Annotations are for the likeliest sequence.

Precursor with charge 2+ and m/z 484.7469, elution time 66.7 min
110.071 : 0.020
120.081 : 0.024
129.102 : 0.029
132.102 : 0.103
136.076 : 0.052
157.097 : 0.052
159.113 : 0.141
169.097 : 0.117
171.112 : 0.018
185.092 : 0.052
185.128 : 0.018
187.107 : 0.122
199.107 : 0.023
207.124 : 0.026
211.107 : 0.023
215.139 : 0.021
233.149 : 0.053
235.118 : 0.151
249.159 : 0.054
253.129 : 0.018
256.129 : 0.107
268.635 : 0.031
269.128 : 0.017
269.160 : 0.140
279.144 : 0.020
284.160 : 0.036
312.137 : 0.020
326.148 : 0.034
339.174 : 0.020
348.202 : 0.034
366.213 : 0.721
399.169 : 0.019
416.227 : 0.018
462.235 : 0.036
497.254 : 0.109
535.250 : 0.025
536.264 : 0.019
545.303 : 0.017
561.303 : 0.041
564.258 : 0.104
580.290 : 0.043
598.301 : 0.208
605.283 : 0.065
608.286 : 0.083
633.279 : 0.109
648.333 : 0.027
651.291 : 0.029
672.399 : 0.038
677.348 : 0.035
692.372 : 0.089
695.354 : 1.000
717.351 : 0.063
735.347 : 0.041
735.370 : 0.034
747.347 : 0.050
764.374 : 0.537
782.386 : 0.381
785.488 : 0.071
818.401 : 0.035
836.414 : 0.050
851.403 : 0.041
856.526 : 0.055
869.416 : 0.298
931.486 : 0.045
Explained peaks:
132.102	y1 +L
269.160	y2 +H
366.213	y3 +P
497.254	y4 +M
598.301	y5 +T
695.354	y6 +P
782.386	y7 +S
869.416	y8 +S
187.107	b2 +VS
348.202	y3-H2O
580.290	y5-H2O
677.348	y6-H2O
339.174	y6-H2O++
764.374	y7-H2O
851.403	y8-H2O
169.097	b2-H2O
256.129	b3-H2O
159.113	a2
157.097	internal SP-CO
171.112	internal PT-CO
185.092	internal SP
199.107	internal PT
207.124	internal PH-CO
235.118	internal PH
564.258	internal PTMPH
110.071	Imm-H
Top candidate: VSSPTMPHL 99%
Modified residues: none | Monoisotopic mass: 967.4797 Da | Mass error: -0.5 ppm | Share of listed intensity explained: 75% | Cleavages seen: 8 of 8 | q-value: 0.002 | From protein: Nuclear factor related to kappa-B-binding protein (NFRKB, Q6P4R8) | Residues: 764-772 | Protein's organism: Homo sapiens

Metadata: The origin of the sample is Homo sapiens. Recorded for this sample: strain: CD4.221 HLA-C*03:03 transfectant; material: B cell line cells; treatment: HIV-1 NL4-3 infection; extract: HLA class I-bound peptides (W6/32 immunoprecipitation). The peptides were analyzed without enzymatic digestion. Which instrument? Orbitrap Fusion Lumos.